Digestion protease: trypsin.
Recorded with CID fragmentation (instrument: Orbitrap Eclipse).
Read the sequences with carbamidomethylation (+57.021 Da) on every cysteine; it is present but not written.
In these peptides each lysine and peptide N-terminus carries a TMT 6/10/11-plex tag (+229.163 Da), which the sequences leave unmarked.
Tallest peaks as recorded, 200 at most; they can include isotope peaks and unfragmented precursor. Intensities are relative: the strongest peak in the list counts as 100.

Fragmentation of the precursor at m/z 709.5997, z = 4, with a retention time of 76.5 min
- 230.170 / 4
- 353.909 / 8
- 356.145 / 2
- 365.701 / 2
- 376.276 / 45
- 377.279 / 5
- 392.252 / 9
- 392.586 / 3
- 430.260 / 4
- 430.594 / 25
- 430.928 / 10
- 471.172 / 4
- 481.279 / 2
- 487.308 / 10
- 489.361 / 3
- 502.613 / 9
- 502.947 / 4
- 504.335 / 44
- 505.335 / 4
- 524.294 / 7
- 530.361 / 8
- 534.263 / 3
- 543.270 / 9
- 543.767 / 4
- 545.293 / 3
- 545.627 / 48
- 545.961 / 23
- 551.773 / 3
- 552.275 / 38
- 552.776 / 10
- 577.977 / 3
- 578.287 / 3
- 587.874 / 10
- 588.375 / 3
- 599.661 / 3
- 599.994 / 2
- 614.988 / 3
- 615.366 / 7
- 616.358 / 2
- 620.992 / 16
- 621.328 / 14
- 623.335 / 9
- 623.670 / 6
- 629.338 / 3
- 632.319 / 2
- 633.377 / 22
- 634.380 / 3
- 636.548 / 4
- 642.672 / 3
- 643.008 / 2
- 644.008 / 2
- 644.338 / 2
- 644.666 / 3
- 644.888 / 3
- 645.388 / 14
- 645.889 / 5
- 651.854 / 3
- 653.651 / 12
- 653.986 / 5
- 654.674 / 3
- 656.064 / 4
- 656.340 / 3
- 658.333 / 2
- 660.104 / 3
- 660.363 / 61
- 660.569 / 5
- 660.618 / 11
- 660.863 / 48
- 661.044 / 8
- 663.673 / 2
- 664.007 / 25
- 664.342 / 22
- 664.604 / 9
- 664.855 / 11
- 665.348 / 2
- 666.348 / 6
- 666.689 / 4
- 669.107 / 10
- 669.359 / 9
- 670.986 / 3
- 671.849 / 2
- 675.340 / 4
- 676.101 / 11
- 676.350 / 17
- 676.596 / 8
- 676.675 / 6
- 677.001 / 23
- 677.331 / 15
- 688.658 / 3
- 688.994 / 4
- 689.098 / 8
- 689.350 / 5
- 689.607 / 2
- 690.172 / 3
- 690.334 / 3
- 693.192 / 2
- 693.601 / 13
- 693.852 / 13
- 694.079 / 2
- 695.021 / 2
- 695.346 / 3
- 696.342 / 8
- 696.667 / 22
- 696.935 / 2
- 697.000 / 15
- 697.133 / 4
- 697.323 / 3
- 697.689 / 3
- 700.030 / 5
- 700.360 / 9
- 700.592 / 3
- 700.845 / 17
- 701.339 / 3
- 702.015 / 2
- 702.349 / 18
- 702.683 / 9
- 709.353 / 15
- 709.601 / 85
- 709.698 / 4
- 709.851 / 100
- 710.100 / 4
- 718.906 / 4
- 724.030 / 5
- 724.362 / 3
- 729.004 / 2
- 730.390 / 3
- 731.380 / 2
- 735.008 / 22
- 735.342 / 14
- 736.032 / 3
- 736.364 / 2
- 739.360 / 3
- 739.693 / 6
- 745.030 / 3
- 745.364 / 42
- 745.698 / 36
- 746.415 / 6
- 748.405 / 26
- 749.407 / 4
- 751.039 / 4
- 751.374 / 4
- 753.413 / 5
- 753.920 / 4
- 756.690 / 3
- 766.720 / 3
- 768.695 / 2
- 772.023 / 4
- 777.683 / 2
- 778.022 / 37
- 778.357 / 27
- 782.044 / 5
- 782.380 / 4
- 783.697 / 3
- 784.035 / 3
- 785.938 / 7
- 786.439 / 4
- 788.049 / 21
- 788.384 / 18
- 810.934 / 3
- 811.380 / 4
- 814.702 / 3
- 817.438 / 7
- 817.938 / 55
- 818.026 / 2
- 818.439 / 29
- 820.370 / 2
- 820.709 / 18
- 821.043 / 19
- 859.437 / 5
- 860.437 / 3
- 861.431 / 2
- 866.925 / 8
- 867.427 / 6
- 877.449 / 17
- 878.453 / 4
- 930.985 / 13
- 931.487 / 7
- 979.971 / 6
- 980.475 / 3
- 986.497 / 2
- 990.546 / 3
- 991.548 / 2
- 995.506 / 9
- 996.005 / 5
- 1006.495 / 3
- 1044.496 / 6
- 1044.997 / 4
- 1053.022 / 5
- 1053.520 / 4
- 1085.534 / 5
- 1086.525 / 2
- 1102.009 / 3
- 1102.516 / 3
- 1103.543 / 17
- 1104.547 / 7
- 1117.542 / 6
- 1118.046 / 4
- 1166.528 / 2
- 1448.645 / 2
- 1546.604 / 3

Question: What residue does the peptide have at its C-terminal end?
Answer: K = lysine.

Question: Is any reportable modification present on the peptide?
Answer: Yes, list oxidation on M6 and phosphorylation on S7.

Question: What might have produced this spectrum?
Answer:
1. KKDDDM[Oxidation]S[Phospho]EPEEDEQK, probability 99%

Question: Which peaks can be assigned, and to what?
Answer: 230.17 whole tag, 353.91 b3³⁺, 356.15 EPE internal, 365.70 y4-H2O²⁺, 376.28 y1, 377.28 y1+i, 392.25 b4³⁺, 392.59 b4³⁺+i, 430.59 b5³⁺, 430.93 b5³⁺+i, 471.17 PEED internal, 487.31 y2-NH3, 504.34 y2, 505.34 y2+i, 530.36 b3²⁺, 543.27 y7-H2O²⁺, 543.77 y7-H2O²⁺+i, 552.28 y7²⁺, 552.78 y7²⁺+i, 578.29 b8³⁺, 587.87 b4²⁺, 588.38 b4²⁺+i, 615.37 y3-H2O, 633.38 y3, 634.38 y3+i, 645.39 b5²⁺, 645.89 b5²⁺+i, 653.65 b10³⁺, 653.99 b10³⁺+i, 693.60 parent-CH4SO⁴⁺, 693.85 parent-CH4SO⁴⁺+i, 696.67 b11³⁺, 697.00 b11³⁺+i, 709.60 parent⁴⁺, 709.85 parent⁴⁺+i, 710.10 parent⁴⁺+2i, 718.91 b6²⁺, 730.39 y4-H2O, 731.38 y4-NH3, 735.01 b12³⁺, 735.34 b12³⁺+i, 748.41 y4, 749.41 y4+i, 753.41 b7-H3PO4²⁺, 753.92 b7-H3PO4²⁺+i, 778.02 b13³⁺, 778.36 b13³⁺+i, 817.94 b8-H3PO4²⁺, 818.44 b8-H3PO4²⁺+i, 820.71 b14³⁺, 821.04 b14³⁺+i, 859.44 y5-H2O, 860.44 y5-H2O+i, 866.93 b8²⁺, 867.43 b8²⁺+i, 877.45 y5, 878.45 y5+i, 930.99 b10-H3PO4²⁺, 931.49 b10-H3PO4²⁺+i, 979.97 b10²⁺, 980.48 b10²⁺+i, 995.51 b11-H3PO4²⁺, 996.01 b11-H3PO4²⁺+i, 1006.50 y6, 1044.50 b11²⁺, 1045.00 b11²⁺+i, 1053.02 b12-H3PO4²⁺, 1053.52 b12-H3PO4²⁺+i, 1085.53 y7-H2O, 1102.01 b12²⁺, 1102.52 b12²⁺+i, 1103.54 y7, 1104.55 y7+i, 1117.54 b13-H3PO4²⁺, 1118.05 b13-H3PO4²⁺+i, 1166.53 b13²⁺, 1448.65 y10-H3PO4

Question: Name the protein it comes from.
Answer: U4/U6.U5 tri-snRNP-associated protein 2, putative (PF3D7_1317000, Q8I6Z8), residues 23 to 37.

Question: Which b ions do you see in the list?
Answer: b3, b4, b5, b6, b8, b10, b11, b12, b13 and b14.

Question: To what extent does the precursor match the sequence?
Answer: We calculate m/z 709.5999, so the error is -0.3 ppm.

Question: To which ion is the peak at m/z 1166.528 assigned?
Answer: m/z 1166.528: b13²⁺, the first 13 residues (KKDDDMSEPEEDE), charge 2+.